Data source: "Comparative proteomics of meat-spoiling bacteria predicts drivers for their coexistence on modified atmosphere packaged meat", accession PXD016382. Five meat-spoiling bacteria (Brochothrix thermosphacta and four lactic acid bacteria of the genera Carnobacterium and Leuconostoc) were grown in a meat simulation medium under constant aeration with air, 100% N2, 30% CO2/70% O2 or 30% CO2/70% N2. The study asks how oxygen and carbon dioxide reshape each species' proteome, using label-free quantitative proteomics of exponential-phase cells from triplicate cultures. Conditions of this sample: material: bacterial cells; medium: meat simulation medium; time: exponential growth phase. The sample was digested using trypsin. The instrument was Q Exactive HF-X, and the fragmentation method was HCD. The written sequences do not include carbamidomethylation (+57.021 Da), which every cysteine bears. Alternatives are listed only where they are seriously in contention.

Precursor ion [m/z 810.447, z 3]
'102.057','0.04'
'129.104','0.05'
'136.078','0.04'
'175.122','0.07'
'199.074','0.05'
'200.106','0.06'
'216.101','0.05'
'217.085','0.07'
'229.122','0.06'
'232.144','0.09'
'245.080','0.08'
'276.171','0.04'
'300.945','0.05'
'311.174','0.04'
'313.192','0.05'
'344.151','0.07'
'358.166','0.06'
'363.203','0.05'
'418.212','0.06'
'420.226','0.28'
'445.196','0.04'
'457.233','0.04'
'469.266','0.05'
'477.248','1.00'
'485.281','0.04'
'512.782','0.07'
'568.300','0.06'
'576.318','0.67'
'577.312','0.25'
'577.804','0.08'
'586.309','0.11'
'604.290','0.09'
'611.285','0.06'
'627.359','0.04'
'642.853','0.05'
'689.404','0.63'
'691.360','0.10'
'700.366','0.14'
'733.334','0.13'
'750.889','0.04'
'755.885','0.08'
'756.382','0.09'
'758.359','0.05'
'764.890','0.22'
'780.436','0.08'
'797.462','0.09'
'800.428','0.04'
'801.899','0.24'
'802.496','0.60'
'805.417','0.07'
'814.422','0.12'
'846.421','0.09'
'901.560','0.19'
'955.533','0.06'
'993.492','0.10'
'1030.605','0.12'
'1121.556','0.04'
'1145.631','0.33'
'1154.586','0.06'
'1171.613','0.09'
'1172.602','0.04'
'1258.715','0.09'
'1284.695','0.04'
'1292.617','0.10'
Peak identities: 175.122 = y1, 276.171 = y2, 363.203 = y3, 420.226 = y4, 477.248 = y5, 576.318 = y6, 689.404 = y7, 802.496 = y8, 901.560 = y9, 1030.605 = y10, 1145.631 = y11, 1258.715 = y12, 200.106 = b2, 313.192 = b3, 627.359 = b6, 797.462 = b8, 955.533 = b10, 1171.613 = b12, 586.309 = b12^2, 1284.695 = b13, 642.853 = b13^2, 700.366 = b14^2, 764.890 = b15^2, 814.422 = b16^2, 780.436 = b8-NH3, 469.266 = b10-H2O^2, 512.782 = b11-H2O^2, 1154.586 = b12-NH3, 691.360 = b14-H2O^2, 755.885 = b15-H2O^2, 756.382 = b15-NH3^2, 805.417 = b16-H2O^2, 199.074 = int(SE-H2O), 217.085 = int(SE), 229.122 = int(ID), 245.080 = int(DE), 344.151 = int(DEV), 358.166 = int(EID), 445.196 = int(SEID), 457.233 = int(IDEV), 102.057 = immonium E
Peptide matches:
1) QALKDAGLSASEIDEVILVGGSTR (highly likely, 85%)
2) QALKDAGLTASDIDEVILVGGSTR (less likely, 10%)
PTMs: none | Bonds covered: 17 of 23 | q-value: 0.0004 | Source protein: Chaperone protein DnaK (dnaK, A0AAW8R8X6) | Protein positions: 293-316 | Organism: Carnobacterium divergens | Precursor neutral mass: 2428.319 Da | Order not fixed by the main ion series: Q1-A2, K4-A6, G7-L8, S9-A10, S11-E12
Likely also present: QSIGNQFIEWADGR, charge 2, m/z 810.90; its peaks: 216.101 = b2, 232.144 = y2, 418.212 = y4, 604.290 = y5, 733.334 = y6, 846.421 = y7, 993.492 = y8, 1121.556 = y9, 1292.617 = y11